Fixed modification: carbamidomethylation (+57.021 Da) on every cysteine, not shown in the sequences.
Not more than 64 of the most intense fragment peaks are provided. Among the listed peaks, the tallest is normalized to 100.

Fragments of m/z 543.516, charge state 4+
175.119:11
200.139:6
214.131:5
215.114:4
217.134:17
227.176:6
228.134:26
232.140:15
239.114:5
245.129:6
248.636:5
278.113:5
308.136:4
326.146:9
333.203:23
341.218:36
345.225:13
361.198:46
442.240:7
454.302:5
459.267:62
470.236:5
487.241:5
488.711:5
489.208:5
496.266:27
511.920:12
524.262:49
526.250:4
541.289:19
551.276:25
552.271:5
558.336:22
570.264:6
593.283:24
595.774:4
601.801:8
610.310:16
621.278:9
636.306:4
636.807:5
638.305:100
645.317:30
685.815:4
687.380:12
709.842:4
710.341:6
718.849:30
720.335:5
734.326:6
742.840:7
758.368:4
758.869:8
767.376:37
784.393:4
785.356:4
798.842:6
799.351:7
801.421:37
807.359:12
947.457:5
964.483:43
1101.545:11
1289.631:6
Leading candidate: RGFYNPFSTHYNEVNLGR [0.99]
PTMs: none
Chemical formula: C98H139N29O28
Intensity explained: 88%
Cleavages seen: 16 of 17
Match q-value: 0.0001
Ion assignments: y1 +R (175.119) | y2 +G (232.140) | y3 +L (345.225) | y4 +N (459.267) | y5 +V (558.336) | y6 +E (687.380) | y7 +N (801.421) | y8 +Y (964.483) | y9 +H (1101.545) | y9^2+ (551.276) | y10^2+ +T (601.801) | y11 +S (1289.631) | y11^2+ (645.317) | y12^2+ +F (718.849) | y13^2+ +P (767.376) | y13^3+ (511.920) | b2 +RG (214.131) | b3 +F (361.198) | b4 +Y (524.262) | b5 +N (638.305) | b11^2+ (685.815) | b12^2+ +N (742.840) | b13^2+ +E (807.359) | y2-NH3 (215.114) | y4-NH3 (442.240) | y7-NH3 (784.393) | y8-NH3 (947.457) | y10-NH3^2+ (593.283) | y11-H2O^2+ (636.306) | y11-NH3^2+ (636.807) | y12-H2O^2+ (709.842) | y12-NH3^2+ (710.341) | y13-H2O^2+ (758.368) | y13-NH3^2+ (758.869) | b5-NH3 (621.278) | b10-NH3^2+ (595.774) | b12-NH3^2+ (734.326) | b13-NH3^2+ (798.842) | a3 (333.203) | a4 (496.266) | a5 (610.310) | internal NL-CO (200.139) | internal PF-CO (217.134) | internal NL (228.134) | internal TH (239.114) | internal PF (245.129) | internal YN (278.113) | internal STH-H2O (308.136) | internal STH (326.146) | internal STHY (489.208) | internal PFSTH (570.264)

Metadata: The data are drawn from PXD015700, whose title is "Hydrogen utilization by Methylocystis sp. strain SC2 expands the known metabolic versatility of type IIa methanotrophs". Sample species: Methylocystis hydrogenophila. Cell pellets lysed by sonication in 2% sodium deoxycholate with TCEP at 95 °C, alkylated with iodoacetamide, digested with LysC and trypsin, SDC removed with TFA, C18 desalted; label-free LC-MS/MS on Q Exactive. Digestion: trypsin. Run on Q Exactive.